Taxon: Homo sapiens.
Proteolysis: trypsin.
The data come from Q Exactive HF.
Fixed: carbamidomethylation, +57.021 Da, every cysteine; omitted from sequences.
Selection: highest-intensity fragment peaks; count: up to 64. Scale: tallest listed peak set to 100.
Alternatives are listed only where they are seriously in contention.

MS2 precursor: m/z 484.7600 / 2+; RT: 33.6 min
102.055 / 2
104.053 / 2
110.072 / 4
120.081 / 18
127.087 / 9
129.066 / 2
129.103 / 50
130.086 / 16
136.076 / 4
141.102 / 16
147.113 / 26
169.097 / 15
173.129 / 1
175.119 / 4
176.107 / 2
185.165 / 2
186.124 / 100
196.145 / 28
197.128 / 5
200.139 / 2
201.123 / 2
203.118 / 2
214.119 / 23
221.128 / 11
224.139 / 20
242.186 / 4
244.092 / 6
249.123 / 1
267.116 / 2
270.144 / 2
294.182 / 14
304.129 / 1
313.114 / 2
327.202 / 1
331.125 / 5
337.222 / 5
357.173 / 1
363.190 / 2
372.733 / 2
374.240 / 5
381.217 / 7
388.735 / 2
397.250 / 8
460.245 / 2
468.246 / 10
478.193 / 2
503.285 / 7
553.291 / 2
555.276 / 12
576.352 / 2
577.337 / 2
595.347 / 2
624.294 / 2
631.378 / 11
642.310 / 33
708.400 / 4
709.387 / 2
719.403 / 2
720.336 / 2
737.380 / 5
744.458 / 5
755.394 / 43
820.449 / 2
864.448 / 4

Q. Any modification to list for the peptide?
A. No, there is none to report.

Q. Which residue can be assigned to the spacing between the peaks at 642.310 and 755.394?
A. Delta = 113.084; match: leucine or isoleucine (L/I) (residue mass 113.084).

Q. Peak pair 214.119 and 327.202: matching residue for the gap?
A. The step is 113.083; leucine or isoleucine (L/I) has residue mass 113.084 and matches it.

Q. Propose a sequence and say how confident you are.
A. NVISSSSFK
Confidence in the match: 90%

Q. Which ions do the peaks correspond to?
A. 120.081 immonium F; 129.103 y1-H2O; 130.086 y1-NH3; 147.113 y1; 173.129 int IS-CO; 186.124 a2; 201.123 int IS; 214.119 b2; 294.182 y2; 327.202 b3; 381.217 y3; 468.246 y4; 555.276 y5; 624.294 y6-H2O; 642.310 y6; 737.380 y7-H2O; 755.394 y7

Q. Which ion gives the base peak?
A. Ion: a2. m/z: 186.124. Corresponds to the first 2 residues (NV), charge 1+, minus CO.

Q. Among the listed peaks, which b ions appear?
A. b2 and b3.